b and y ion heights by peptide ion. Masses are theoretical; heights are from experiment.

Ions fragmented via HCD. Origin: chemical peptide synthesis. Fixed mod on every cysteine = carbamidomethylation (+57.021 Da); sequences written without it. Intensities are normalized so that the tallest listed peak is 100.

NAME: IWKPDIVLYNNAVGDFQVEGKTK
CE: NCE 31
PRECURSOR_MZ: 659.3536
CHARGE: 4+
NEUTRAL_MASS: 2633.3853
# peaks
	147.113,"19.4" y1
	248.160,"15.9" y2
	300.171,"23.9" b2
	376.255,"4.2" y3
	377.218,"10.2" b6^2
	426.753,"8.3" b7^2
	433.277,"25.2" y4
	468.761,"13.1" y8^2
	483.295,"7.3" b8^2
	554.785,"38.9" y10^2
	562.320,"30.5" y5
	604.320,"49.0" y11^2
	639.838,"30.5" y12^2
	640.345,"29.9" b5
	661.388,"29.7" y6
	696.859,"23.8" y13^2
	714.388,"5.1" b12^2
	753.429,"44.1" b6
	753.881,"40.7" y14^2
	789.446,"11.3" y7
	835.413,"37.3" y15^2
	852.498,"67.4" b7
	891.955,"18.9" y16^2
	936.515,"25.5" y8
	965.582,"28.5" b8
	1051.542,"15.0" y9
	1104.071,"8.1" y20^2
	1108.563,"100.0" y10
	1128.645,"7.0" b9
	1207.632,"35.1" y11
	1278.669,"9.8" y12
//

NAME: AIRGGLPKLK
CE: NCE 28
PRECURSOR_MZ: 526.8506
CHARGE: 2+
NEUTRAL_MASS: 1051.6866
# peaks
	147.113,"55.3" y1
	185.128,"5.1" b2
	260.197,"52.4" y2
	333.208,"14.4" b7^2
	341.230,"7.3" b3
	397.256,"21.4" b8^2
	453.798,"82.1" b9^2
	485.345,"10.6" y4
	568.357,"79.3" b6
	665.409,"4.1" b7
	712.472,"7.2" y7
	793.504,"100.0" b8
	906.588,"54.7" b9
//

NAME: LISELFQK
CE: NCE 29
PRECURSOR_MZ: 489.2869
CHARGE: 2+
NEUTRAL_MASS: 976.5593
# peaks
	147.113,"4.0" y1
	227.175,"16.8" b2
	275.171,"5.7" y2
	314.207,"1.3" b3
	422.240,"7.0" y3
	432.745,"1.0" y7^2
	443.250,"1.3" b4
	535.324,"8.0" y4
	664.366,"3.6" y5
	751.398,"100.0" y6
	864.483,"11.0" y7
//

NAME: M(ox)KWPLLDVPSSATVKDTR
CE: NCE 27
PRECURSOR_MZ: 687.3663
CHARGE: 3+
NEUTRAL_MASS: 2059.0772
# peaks
	175.119,"3.7" y1
	276.138,"33.7" b2
	276.167,"38.3" y2
	391.194,"2.4" y3
	450.736,"12.5" b7^2
	462.217,"59.1" b3
	500.270,"6.4" b8^2
	519.289,"5.3" y4
	531.283,"46.7" y10^2
	580.817,"10.2" y11^2
	618.357,"3.5" y5
	638.331,"5.4" y12^2
	671.347,"2.6" b12^2
	672.354,"3.1" b5
	694.873,"9.3" y13^2
	719.405,"4.8" y6
	751.415,"4.3" y14^2
	790.442,"2.8" y7
	799.941,"100.0" y15^2
	877.474,"7.4" y8
	892.966,"56.6" b16^2
	892.981,"56.6" y16^2
	900.465,"15.6" b7
	943.490,"2.1" b17^2
	964.506,"7.3" y9
	999.533,"16.0" b8
	1061.559,"58.0" y10
	1160.627,"5.9" y11
	1275.654,"5.9" y12
	1388.738,"2.8" y13
//

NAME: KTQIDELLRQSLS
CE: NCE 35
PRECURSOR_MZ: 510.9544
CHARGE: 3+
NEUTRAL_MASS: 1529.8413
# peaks
	106.050,"83.3" y1
	219.134,"6.8" y2
	230.150,"7.2" b2
	293.663,"2.3" b5^2
	358.208,"9.7" b3
	471.293,"9.6" b4
	549.319,"19.1" b9^2
	586.320,"16.1" b5
	587.327,"3.6" y10^2
	590.326,"14.2" y5
	613.349,"36.9" b10^2
	656.865,"100.0" b11^2
	703.410,"17.5" y6
	713.407,"10.9" b12^2
	715.362,"25.6" b6
	816.494,"2.4" y7
	828.446,"7.4" b7
	941.530,"1.3" b8
	945.536,"0.8" y8
	1097.631,"1.9" b9
	1312.722,"1.0" b11
//

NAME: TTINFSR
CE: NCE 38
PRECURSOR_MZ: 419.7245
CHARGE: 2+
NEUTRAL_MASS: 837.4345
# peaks
	175.119,"22.9" y1
	203.103,"25.8" b2
	262.151,"12.5" y2
	409.219,"28.2" y3
	523.262,"100.0" y4
	636.346,"78.8" y5
	737.394,"13.1" y6
//